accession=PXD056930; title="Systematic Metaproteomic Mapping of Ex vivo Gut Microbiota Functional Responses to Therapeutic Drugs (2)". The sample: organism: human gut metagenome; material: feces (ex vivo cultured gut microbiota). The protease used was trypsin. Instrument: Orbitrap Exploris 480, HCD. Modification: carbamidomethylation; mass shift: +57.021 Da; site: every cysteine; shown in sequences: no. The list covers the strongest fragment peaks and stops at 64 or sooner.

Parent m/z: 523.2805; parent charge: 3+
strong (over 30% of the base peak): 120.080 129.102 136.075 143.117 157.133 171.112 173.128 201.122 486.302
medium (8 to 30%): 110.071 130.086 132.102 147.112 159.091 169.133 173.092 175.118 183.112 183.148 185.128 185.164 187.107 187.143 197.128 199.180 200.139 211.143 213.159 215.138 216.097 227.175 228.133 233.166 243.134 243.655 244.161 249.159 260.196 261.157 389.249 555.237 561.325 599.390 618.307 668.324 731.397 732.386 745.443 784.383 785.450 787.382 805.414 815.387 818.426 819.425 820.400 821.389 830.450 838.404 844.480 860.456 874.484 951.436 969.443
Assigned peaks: 175.118 y1 +R; 389.249 y3 +LT; 486.302 y4 +P; 243.655 y4++; 599.390 y5 +I; 213.159 b2 +VI; 838.404 b9; 969.443 b10 +M; 820.400 b9-H2O; 951.436 b10-H2O; 185.164 a2; 228.133 IGG internal; 110.071 immonium H
Top hit: VIGGHGDTTMIPLTR
Certainty: probable, 90%
Modifications: none; Chemical formula: C67H114N20O21S; Theoretical neutral mass: 1566.8188 Da; Precursor error: +0.5 ppm; Explained intensity: 21%; Backbone bonds with an ion: 6 of 14; Cleavage: one end was not made by the enzyme; Residues whose order the peaks leave open: V1-I2, G3-T9, L13-T14